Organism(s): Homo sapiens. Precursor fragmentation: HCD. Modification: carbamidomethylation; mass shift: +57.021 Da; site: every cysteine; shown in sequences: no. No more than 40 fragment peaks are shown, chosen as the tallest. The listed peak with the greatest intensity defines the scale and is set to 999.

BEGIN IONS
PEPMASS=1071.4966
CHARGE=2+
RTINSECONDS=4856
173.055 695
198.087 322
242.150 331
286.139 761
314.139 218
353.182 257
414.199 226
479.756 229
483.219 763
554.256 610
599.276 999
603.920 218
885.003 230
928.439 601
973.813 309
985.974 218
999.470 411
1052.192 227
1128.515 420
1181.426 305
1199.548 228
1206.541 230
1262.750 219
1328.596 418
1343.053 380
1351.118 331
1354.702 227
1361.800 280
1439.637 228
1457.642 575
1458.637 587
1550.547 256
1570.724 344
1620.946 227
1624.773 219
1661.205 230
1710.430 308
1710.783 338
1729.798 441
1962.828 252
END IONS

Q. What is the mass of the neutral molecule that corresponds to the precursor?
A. A neutral mass of 2140.979 Da follows from (m/z − 1.00728) × 2.

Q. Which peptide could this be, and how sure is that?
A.
#1 (carb)-ELQSALEEAEASLEHEEGK: firm

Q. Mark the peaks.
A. 599.276 -> y5, 483.219 -> b4-H2O, 286.139 -> b2, 173.055 -> b1, 554.256 -> b5-H2O, 928.439 -> y8, 1458.637 -> y13 isotope, 1457.642 -> y13, 1128.515 -> y10, 1328.596 -> y12, 999.470 -> y9, 1570.724 -> y14, 1710.783 -> y16-H2O, 242.150 -> int LQ, 1439.637 -> y13-H2O, 1199.548 -> y11, 414.199 -> b3